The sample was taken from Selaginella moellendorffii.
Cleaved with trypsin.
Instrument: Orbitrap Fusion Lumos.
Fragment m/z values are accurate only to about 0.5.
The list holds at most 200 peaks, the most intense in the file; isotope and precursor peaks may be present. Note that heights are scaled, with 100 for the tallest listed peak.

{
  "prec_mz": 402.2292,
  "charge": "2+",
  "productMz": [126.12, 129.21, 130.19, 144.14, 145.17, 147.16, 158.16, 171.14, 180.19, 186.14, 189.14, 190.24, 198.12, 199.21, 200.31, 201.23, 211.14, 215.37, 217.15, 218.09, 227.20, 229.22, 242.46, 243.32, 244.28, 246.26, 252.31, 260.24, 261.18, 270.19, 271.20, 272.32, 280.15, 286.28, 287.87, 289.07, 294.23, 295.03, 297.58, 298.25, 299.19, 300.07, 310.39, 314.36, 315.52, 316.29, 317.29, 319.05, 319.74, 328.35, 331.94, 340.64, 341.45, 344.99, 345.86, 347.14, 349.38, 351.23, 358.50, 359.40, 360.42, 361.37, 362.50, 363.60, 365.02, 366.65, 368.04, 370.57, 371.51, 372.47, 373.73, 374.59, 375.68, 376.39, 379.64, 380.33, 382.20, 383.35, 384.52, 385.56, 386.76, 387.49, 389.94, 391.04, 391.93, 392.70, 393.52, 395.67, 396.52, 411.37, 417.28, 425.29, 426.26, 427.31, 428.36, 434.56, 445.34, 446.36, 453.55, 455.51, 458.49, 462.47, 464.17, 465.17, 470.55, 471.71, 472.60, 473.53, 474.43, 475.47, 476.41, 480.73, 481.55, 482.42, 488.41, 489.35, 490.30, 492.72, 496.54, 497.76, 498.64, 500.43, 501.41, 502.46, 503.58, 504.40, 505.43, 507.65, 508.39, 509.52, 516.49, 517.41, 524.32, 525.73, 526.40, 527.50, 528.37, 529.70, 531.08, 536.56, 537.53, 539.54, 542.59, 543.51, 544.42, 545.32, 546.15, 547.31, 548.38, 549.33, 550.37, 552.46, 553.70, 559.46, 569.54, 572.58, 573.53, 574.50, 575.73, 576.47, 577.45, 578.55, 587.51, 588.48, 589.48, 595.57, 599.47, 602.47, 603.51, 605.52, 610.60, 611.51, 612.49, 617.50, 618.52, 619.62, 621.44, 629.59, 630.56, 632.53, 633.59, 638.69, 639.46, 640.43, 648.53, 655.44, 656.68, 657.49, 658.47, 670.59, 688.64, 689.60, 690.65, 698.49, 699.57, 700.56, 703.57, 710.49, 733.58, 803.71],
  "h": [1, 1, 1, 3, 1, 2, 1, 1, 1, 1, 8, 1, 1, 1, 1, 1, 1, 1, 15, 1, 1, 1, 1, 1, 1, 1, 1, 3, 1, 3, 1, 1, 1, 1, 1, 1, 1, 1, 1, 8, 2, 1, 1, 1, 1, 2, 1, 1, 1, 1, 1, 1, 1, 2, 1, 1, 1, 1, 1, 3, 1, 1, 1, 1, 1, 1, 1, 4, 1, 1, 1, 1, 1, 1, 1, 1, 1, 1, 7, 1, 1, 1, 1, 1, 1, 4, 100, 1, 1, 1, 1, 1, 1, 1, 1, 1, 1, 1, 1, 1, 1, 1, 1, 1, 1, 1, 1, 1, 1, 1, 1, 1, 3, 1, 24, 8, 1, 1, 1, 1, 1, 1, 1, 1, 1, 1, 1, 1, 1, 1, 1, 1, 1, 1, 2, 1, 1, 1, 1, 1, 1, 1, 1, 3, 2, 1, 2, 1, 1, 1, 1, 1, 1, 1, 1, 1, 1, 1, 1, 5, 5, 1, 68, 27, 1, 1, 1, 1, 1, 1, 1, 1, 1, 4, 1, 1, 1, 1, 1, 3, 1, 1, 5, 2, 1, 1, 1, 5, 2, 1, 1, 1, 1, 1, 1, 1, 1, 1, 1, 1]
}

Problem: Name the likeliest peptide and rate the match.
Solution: DTVEVLK
Assignment confidence: 0.99
Other contenders: n/a

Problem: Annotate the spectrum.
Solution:
mz,ion
189.14,a2
217.15,b2
260.24,y2
298.25,b3-H2O
344.99,y6++
359.40,y3
360.42,y3 iso1
393.52,parent-H2O++
488.41,y4
489.35,y4 iso1
526.40,b5-H2O
527.50,b5-H2O iso1
544.42,b5
545.32,b5 iso1
587.51,y5
588.48,y5 iso1
639.46,b6-H2O
640.43,b6-H2O iso1
657.49,b6
658.47,b6 iso1

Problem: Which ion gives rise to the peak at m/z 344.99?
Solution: The ion at m/z 344.99 is y6++, corresponding to the last 6 residues (TVEVLK), charge 2+.